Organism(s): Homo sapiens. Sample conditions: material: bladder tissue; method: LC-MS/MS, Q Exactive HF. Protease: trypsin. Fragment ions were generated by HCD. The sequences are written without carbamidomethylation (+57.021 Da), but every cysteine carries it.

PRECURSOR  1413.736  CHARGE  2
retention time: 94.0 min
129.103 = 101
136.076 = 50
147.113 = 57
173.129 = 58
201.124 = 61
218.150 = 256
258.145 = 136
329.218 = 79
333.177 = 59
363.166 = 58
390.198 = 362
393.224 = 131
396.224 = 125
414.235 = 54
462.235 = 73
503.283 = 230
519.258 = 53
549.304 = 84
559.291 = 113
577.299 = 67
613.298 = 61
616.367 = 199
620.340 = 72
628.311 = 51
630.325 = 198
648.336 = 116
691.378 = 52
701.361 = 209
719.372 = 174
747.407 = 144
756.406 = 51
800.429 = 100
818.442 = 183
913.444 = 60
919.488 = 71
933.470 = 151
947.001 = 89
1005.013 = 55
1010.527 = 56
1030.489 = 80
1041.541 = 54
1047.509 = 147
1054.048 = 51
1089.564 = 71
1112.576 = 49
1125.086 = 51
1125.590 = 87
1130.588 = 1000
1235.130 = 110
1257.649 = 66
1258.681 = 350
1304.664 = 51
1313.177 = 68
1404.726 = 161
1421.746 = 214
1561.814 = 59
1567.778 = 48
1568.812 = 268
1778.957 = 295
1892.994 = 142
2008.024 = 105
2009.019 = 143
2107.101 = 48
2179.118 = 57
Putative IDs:
1. SLGVGYAAVDNPIFYKPNTAMLLGDAK picked at isotope +1 [90%]
Cleavages seen: 23 of 26; Taxon: Homo sapiens; Stretches of unproven order: S1-L2, P12-I13, P17-N18
Labelled peaks: y1-H2O = 129.10 | immonium Y = 136.08 | y1 = 147.11 | a2 = 173.13 | b2 = 201.12 | y2 = 218.15 | b3 = 258.15 | y3 = 333.18 | GYAA internal = 363.17 | y4 = 390.20 | b5-H2O = 396.22 | b5 = 414.24 | y5 = 503.28 | a6 = 549.30 | b6-H2O = 559.29 | b6 = 577.30 | y6 = 616.37 | a7 = 620.34 | PNTAML internal = 628.31 | b7-H2O = 630.33 | b7 = 648.34 | a8 = 691.38 | b8-H2O = 701.36 | b8 = 719.37 | y7 = 747.41 | b9-H2O = 800.43 | b9 = 818.44 | y9 = 919.49 | b10 = 933.47 | y17²⁺ = 947.00 | b11-NH3 = 1030.49 | b11 = 1047.51 | y19²⁺ = 1054.05 | y20²⁺ = 1089.56 | y11-H2O = 1112.58 | y21²⁺ = 1125.09 | y21²⁺+i = 1125.59 | y11 = 1130.59 | y23²⁺ = 1235.13 | b13 = 1257.65 | y12 = 1258.68 | b25²⁺ = 1304.66 | y25²⁺ = 1313.18 | b14 = 1404.73 | y13 = 1421.75 | b15 = 1567.78 | y14 = 1568.81 | y16 = 1778.96 | y17 = 1892.99 | b19 = 2008.02 | b19+i = 2009.02 | y19 = 2107.10